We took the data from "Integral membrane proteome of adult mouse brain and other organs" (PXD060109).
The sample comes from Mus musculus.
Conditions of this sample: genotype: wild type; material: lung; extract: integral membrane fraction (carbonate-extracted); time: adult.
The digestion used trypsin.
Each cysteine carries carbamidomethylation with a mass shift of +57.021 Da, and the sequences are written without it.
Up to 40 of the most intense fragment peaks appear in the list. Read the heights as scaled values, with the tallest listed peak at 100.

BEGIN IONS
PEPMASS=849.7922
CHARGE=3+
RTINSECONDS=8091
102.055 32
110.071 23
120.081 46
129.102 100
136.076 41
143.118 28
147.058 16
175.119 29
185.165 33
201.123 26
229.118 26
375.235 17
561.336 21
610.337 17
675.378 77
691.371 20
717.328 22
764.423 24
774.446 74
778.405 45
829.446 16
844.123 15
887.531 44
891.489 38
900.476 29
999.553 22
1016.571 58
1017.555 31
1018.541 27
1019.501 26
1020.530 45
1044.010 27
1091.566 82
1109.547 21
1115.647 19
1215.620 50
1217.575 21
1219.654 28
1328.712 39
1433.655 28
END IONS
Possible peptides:
1) TRLSLEAEVSELKAELSSLQTSR [90%]
Modified residues: none; Calculated mass: 2546.3552 Da; Error: -0.2 ppm; Cleavages seen: 10 of 22; Protein match: Myosin-14 (Myh14, Q6URW6); Taxon: Mus musculus
Identified fragments:
E immonium 102.055
y1 175.119
y11^2 610.337
y6 691.371
b14^2 764.423
y7 778.405
p-NH3^3 844.123
y8 891.489
b8 900.476
b9 999.553
y9 1020.530
y10 1091.566
b11 1215.620
y11 1219.654
b12 1328.712